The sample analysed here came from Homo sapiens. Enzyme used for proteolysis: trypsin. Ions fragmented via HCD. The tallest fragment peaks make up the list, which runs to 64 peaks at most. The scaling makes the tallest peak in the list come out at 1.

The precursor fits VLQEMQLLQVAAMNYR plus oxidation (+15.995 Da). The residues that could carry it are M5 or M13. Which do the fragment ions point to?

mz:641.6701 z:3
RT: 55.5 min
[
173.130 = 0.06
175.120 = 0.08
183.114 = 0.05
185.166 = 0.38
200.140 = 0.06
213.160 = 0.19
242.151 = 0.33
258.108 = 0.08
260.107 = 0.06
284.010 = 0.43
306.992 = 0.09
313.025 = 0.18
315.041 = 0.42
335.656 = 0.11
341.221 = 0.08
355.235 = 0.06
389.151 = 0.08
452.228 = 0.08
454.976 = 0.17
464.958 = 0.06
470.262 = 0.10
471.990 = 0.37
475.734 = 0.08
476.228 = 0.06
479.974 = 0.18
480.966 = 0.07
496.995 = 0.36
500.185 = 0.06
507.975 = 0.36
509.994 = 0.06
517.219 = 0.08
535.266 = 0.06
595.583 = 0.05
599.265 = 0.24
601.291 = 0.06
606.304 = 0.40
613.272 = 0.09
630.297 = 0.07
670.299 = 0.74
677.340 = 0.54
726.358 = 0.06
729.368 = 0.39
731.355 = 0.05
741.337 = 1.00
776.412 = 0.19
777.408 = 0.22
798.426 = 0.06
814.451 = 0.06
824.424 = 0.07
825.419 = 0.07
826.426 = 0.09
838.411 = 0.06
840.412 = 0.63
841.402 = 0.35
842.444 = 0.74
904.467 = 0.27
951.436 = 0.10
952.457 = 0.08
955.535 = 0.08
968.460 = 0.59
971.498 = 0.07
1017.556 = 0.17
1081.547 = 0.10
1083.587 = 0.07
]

Placement on M13 fits y5 at 670.299, y6 at 741.337 and b7 at 842.444; placement on M5 does not. The site is M13, that is, VLQEMQLLQVAAM[+15.9949]NYR.

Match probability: 99%
Fragment assignments:
ion	m/z
y1	175.120
a2	185.166
b2	213.160
LQ internal	242.151
QE internal	258.108
MQ internal	260.107
y5^2	335.656
b3	341.221
QLL internal	355.235
QEM internal	389.151
y3	452.228
b4	470.262
y8-NH3^2	476.228
y4-CH4SO	535.266
y4	599.265
b5	601.291
y5-CH4SO	606.304
y5	670.299
y6-CH4SO	677.340
b6	729.368
y6	741.337
y7-CH4SO	776.412
a7	814.451
b7-H2O	824.424
b7-NH3	825.419
y7	840.412
b7	842.444
y8-CH4SO	904.467
y8-NH3	951.436
b8	955.535
y8	968.460
y9-CH4SO	1017.556
y9	1081.547
b9	1083.587